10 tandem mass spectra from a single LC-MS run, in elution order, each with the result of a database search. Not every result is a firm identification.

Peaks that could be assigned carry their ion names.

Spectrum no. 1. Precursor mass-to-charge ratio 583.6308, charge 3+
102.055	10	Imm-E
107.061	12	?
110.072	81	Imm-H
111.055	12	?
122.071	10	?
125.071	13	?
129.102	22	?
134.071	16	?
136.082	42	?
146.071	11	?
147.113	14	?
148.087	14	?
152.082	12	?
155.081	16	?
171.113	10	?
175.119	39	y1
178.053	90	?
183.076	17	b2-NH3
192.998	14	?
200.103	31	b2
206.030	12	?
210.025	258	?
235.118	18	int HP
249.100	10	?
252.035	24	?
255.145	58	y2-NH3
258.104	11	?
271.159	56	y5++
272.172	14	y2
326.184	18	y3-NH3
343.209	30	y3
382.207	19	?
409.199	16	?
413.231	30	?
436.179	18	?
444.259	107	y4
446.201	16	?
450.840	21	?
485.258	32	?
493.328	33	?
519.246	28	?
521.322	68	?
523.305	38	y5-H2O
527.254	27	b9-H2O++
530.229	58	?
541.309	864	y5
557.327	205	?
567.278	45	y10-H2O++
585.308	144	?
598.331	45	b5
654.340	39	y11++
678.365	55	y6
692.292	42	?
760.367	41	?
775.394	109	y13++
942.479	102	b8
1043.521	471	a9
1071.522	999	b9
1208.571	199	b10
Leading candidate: AQIERW[+15.9949]AAEHPTAPR
Probability: 70%

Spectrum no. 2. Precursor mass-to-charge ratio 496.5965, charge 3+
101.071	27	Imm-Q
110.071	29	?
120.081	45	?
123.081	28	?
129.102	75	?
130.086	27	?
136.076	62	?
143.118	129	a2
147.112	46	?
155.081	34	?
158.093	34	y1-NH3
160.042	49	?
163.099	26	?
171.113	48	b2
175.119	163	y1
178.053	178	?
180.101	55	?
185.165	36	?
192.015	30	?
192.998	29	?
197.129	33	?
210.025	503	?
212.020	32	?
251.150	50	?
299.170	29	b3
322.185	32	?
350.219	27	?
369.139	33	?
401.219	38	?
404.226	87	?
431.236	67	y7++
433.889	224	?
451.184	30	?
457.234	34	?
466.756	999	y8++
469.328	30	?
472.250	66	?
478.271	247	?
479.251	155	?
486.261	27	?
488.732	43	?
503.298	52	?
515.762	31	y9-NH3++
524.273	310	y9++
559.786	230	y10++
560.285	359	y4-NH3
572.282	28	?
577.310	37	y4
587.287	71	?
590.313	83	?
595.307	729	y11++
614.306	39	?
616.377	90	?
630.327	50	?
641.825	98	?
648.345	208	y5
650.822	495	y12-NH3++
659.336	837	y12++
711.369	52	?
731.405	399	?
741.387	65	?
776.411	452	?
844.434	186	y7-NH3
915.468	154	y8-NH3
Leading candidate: AVQAADAGRAW[+31.9898]LAR
Probability: 85%
Protein: Uncharacterized protein (CHLRE_06g278102v5, A0A2K3DNW4)
Protein's organism: Chlamydomonas reinhardtii

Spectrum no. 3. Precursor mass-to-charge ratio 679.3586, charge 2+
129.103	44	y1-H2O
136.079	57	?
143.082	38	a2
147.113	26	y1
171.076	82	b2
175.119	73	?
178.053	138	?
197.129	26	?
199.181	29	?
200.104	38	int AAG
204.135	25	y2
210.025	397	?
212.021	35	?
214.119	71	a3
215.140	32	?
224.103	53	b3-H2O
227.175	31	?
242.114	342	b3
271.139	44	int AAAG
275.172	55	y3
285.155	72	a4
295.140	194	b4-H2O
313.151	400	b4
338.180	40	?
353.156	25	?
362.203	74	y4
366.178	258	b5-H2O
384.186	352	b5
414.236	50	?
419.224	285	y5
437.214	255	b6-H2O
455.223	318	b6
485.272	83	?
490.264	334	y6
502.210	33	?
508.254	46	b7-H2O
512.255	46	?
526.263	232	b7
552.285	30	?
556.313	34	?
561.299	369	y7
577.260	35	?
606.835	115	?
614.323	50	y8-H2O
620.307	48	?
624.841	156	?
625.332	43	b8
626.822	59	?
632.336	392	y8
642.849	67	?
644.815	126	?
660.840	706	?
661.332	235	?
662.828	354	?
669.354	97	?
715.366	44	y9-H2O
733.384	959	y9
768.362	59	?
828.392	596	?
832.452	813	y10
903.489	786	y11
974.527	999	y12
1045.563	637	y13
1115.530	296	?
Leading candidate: [+42.0106]-GAAAAAAVTAAAGSAGK
Probability: 35%

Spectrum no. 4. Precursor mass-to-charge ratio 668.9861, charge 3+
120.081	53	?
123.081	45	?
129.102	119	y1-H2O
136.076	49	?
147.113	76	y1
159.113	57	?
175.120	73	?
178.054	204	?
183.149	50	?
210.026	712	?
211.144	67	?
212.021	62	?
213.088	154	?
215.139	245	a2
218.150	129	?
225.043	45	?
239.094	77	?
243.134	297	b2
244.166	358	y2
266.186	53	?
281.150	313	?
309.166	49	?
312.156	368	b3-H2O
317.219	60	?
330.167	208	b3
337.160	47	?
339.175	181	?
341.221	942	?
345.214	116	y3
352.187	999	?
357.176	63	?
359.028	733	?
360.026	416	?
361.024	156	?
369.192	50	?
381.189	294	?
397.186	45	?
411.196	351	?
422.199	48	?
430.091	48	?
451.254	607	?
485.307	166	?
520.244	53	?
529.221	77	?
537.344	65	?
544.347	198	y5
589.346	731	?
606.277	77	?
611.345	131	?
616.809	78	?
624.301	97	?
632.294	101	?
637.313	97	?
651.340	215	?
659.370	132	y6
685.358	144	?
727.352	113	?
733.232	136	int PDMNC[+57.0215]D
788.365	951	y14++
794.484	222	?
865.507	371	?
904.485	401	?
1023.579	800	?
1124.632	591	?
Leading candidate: LESVPDMNC[+57.0215]DALDAKTPK with an M+1 precursor
Probability: 99%
Protein: Long-chain-fatty-acid--CoA ligase (CHLRE_13g566650v5, A0A2K3CZB0)
Protein's organism: Chlamydomonas reinhardtii

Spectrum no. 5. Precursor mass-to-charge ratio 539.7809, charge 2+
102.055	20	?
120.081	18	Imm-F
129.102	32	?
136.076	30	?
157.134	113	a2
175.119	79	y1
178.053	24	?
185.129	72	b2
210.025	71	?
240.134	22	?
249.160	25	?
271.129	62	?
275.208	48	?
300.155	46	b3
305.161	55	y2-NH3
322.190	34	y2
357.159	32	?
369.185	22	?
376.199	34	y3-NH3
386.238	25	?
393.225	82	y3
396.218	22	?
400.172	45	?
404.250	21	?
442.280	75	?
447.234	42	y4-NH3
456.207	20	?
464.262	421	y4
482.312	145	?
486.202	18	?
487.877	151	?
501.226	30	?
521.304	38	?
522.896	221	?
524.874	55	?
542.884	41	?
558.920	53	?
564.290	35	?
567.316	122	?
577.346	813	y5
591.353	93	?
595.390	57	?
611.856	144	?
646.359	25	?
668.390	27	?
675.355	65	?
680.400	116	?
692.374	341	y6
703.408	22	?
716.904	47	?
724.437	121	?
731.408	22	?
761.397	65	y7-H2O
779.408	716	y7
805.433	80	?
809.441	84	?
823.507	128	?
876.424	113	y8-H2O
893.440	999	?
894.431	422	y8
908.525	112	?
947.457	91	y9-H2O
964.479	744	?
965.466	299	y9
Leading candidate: LADSN[+0.9840]IAAFR
Probability: 99%
Protein: Uncharacterized protein (CHLRE_09g405500v5, A0A2K3DF70)
Protein's organism: Chlamydomonas reinhardtii

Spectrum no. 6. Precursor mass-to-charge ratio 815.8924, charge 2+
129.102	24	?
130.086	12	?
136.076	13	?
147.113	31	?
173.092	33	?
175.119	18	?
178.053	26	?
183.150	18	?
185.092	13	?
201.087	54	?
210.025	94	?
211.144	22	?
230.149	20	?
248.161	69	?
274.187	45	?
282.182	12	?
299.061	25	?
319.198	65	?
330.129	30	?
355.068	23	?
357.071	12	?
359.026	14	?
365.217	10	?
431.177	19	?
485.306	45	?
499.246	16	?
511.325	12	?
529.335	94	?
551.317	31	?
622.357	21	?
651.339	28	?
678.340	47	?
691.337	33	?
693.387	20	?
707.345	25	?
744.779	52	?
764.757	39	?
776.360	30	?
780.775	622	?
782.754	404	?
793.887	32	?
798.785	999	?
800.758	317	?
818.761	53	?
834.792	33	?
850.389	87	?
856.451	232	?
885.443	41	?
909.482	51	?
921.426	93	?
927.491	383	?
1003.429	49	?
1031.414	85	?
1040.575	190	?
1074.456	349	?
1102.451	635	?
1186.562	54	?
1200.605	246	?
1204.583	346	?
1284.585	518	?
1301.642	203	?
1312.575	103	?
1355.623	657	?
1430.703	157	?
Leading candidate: none found

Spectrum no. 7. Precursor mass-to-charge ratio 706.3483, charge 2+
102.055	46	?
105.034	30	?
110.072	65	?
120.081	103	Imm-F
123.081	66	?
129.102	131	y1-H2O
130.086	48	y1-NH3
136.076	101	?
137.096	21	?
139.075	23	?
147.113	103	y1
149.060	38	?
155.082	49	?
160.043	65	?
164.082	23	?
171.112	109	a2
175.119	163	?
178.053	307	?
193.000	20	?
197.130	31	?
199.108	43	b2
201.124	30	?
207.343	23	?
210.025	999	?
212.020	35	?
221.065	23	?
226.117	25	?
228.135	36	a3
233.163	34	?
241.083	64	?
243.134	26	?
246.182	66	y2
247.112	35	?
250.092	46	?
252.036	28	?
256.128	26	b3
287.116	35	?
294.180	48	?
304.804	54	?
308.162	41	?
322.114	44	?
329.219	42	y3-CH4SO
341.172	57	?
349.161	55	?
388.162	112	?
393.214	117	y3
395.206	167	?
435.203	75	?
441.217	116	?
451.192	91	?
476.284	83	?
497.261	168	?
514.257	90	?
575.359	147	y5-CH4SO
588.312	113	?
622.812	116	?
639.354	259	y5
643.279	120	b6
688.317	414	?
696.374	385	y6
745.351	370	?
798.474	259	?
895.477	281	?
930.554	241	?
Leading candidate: TPGC[+57.0215]NLAGFVM[+15.9949]VK with an M+2 precursor
Probability: 85%
Alternative assignments: TPGC[+57.0215]N[+0.9840]LAGFVM[+15.9949]VK with an M+1 precursor, probability 5%
The extra dalton could be deamidation or an isotope peak.
Protein: Thioredoxin domain-containing protein (CHLRE_02g104350v5, A0A2K3E2I4)
Protein's organism: Chlamydomonas reinhardtii

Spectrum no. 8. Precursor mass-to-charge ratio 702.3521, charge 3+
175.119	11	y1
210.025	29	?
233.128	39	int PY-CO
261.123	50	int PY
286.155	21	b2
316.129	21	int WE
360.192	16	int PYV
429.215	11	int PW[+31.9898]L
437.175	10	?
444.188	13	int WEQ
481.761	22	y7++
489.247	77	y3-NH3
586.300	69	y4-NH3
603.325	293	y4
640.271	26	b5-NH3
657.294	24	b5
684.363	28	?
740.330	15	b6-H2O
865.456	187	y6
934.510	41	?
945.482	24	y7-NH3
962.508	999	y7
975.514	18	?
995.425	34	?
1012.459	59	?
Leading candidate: VWEQNTQGSIPYVPW[+31.9898]LR
Probability: 40%

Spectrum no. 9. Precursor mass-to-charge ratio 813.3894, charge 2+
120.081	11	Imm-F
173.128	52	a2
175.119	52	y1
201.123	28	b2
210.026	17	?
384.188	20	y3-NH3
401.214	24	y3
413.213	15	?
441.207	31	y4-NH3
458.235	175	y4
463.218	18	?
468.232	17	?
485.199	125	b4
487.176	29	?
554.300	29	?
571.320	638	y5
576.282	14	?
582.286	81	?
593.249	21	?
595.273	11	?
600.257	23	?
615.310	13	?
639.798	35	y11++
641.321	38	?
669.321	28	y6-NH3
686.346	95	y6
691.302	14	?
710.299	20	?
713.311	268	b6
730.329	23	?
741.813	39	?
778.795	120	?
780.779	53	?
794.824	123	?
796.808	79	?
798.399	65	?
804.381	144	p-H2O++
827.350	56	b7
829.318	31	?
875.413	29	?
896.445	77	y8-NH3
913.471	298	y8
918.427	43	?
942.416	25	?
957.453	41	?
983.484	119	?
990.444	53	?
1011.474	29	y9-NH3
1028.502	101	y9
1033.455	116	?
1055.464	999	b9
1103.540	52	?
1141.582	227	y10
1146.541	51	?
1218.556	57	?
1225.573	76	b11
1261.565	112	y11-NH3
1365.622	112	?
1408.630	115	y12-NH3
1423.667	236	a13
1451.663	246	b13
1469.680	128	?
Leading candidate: SIFDIDNIDIGPER + a sodium ion in place of a proton (+21.982 Da) (site open)
Probability: 90%
Protein: Betaine lipid synthase (BTA1, Q6DN05)
Protein's organism: Chlamydomonas reinhardtii

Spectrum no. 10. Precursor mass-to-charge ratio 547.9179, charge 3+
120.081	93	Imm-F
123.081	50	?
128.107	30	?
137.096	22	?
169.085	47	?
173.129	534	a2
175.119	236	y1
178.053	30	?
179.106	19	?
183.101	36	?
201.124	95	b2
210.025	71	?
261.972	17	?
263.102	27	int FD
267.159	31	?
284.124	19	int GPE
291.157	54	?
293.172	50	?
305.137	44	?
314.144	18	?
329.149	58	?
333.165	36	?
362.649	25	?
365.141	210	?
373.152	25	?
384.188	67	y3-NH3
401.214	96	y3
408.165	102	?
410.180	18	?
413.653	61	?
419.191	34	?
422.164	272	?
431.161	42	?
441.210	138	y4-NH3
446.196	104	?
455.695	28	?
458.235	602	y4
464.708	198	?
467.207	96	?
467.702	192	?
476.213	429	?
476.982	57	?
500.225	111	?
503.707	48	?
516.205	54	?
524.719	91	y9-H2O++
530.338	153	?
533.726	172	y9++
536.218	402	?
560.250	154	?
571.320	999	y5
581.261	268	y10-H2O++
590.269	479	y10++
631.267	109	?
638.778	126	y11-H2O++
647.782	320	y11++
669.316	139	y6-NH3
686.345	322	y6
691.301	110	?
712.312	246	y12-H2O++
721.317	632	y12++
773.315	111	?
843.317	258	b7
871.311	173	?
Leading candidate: SIFDIDNIDIGPER plus a calcium ion in place of two protons (+37.947 Da), site not determined
Probability: 90%
Protein: Betaine lipid synthase (BTA1, Q6DN05)
Protein's organism: Chlamydomonas reinhardtii

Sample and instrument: Sample organism: Chlamydomonas reinhardtii. Lipid droplets isolated by sucrose gradient flotation from French-press lysed N-starved cells, detergent and salt washed, trypsin digested, nanoLC-MS/MS on Q Exactive HF, label-free. Experimental condition: material: isolated lipid droplets; treatment: nitrogen starvation; genotype: wild type. Protease: trypsin. The experiment used Q Exactive HF as its mass spectrometer.